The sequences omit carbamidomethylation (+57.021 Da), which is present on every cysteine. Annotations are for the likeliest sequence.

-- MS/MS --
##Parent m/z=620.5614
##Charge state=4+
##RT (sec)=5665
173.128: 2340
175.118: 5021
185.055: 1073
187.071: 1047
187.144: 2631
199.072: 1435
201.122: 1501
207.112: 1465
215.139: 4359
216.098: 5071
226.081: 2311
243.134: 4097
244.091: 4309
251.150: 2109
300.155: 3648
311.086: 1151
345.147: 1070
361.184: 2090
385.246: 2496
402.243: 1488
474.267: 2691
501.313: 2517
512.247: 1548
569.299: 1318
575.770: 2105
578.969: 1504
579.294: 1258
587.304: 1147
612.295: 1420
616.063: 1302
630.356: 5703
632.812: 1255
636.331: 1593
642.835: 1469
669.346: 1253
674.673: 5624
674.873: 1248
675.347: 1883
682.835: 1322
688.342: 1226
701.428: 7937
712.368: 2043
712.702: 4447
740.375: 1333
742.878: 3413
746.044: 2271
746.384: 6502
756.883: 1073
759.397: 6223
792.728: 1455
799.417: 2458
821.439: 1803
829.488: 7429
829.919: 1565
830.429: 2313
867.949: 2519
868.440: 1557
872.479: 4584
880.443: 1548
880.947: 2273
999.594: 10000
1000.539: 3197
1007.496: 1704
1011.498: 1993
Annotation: {"y1": 175.12, "y3": 361.18, "y4": 474.27, "y6": 630.36, "y7": 759.40, "y8": 872.48, "y9": 1000.54, "y10^2": 569.30, "y11^2": 642.84, "y13^2": 742.88, "y14^2": 799.42, "y15^2": 867.95, "y15^3": 578.97, "y17^3": 636.33, "y18^2": 1011.50, "y18^3": 674.67, "y19^3": 712.37, "y20^3": 746.04, "b2": 244.09, "b2-18": 226.08, "a2": 216.10, "parent-18^4": 616.06, "int. DA": 187.07, "int. TL-28": 187.14, "int. TL": 215.14, "int. HL": 251.15, "y19^3+i": 712.70}
Plausible peptides: {"NETLDATHLAEFHQIEGVIADR": 0.99}
Modified residues: none | Calculated mass: 2478.2139 Da | Error: +1.0 ppm | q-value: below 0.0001 | Precursor neutral mass: 2478.216 Da
Further peaks fit a co-eluting peptide: IEGLQSLVNLR/2 at m/z 621.36, with b2 243.13, b3 300.16, y3 402.24, y4 501.31, y6 701.43, y7 829.49, y9 999.59

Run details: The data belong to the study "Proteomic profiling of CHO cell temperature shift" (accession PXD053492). The material is from Cricetulus griseus. Recorded for this sample: strain: CHO-K1 (monoclonal antibody producing); material: cells; medium: SFM-II; treatment: 37 °C (no shift). Cleaved with trypsin. Note that the data were acquired on Orbitrap Eclipse with HCD fragmentation.